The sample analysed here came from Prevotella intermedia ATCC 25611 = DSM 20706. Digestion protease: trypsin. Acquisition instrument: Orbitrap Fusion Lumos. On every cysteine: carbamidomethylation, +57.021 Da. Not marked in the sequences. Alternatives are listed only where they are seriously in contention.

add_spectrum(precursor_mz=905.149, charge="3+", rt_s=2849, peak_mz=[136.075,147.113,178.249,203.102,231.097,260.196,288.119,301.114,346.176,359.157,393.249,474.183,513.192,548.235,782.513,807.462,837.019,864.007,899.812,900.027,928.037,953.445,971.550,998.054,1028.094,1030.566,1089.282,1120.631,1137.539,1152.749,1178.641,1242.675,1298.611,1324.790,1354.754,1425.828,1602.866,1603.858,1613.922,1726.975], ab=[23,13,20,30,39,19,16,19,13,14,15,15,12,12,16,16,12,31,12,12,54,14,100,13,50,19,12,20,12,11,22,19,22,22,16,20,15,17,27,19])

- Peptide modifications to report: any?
  The answer is no.

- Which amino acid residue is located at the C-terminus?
  It is lysine (K).

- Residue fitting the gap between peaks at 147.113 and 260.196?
  The gap amounts to 113.083; the matching residue is leucine or isoleucine (L/I) at residue mass 113.084.

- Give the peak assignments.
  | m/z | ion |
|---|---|
| 147.11 | y1 |
| 260.20 | y2 |
| 782.51 | y7 |
| 1152.75 | y10 |
| 1324.79 | y12 |
| 1425.83 | y13 |
| 1613.92 | y15 |
| 807.46 | y15^2 |
| 864.01 | y16^2 |
| 928.04 | y18^2 |
| 971.55 | y19^2 |
| 1028.09 | y20^2 |
| 1120.63 | y22^2 |
| 231.10 | b2 |
| 288.12 | b3 |
| 359.16 | b4 |
| 474.18 | b5 |
| 513.19 | b6-H2O |
| 203.10 | a2 |
| 301.11 | DGQ internal |

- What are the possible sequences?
  TEGADGQISGALSTTGDTLRPALQIIK
How sure: 99%

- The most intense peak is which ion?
  It is y19^2 at m/z 971.550: the last 19 residues (SGALSTTGDTLRPALQIIK), charge 2+.

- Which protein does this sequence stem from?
  Phosphate acetyltransferase (pta, A0A2A6EL80), residues 116 to 142 (shared; other genes: 1).

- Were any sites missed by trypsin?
  There are none.

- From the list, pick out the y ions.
  y1, y2, y7, y10, y12, y13, y15, y16, y18, y19, y20 and y22.